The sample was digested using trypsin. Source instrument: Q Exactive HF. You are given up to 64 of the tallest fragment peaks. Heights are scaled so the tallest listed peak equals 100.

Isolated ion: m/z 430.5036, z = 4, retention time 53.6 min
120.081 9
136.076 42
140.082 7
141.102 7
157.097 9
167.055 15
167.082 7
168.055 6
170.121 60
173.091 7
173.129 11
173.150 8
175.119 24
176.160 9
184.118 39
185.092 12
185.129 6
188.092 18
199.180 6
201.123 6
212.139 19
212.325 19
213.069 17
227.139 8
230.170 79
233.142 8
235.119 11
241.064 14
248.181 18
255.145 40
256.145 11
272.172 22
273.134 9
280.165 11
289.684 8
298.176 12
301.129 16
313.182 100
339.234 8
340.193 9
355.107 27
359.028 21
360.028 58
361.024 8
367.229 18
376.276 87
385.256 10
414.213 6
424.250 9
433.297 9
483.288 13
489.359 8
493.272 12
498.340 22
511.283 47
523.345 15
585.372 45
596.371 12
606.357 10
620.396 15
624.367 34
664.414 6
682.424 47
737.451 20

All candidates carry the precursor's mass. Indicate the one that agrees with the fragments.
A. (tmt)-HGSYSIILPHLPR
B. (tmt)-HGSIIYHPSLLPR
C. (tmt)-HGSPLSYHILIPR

B

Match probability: 99%
Peak assignments: 136.076 [immonium Y], 175.119 [y1], 184.118 [b1++], 230.170 [cleaved tag], 255.145 [y2-NH3], 256.145 [b3++], 272.172 [y2], 280.165 [PSL-H2O internal], 298.176 [PSL internal], 339.234 [a1], 367.229 [b1], 385.256 [y3], 414.213 [IYH internal], 424.250 [b2], 493.272 [b3-H2O], 498.340 [y4], 511.283 [b3], 585.372 [y5], 596.371 [a4], 606.357 [b4-H2O], 624.367 [b4], 664.414 [y6-H2O], 682.424 [y6], 737.451 [b5]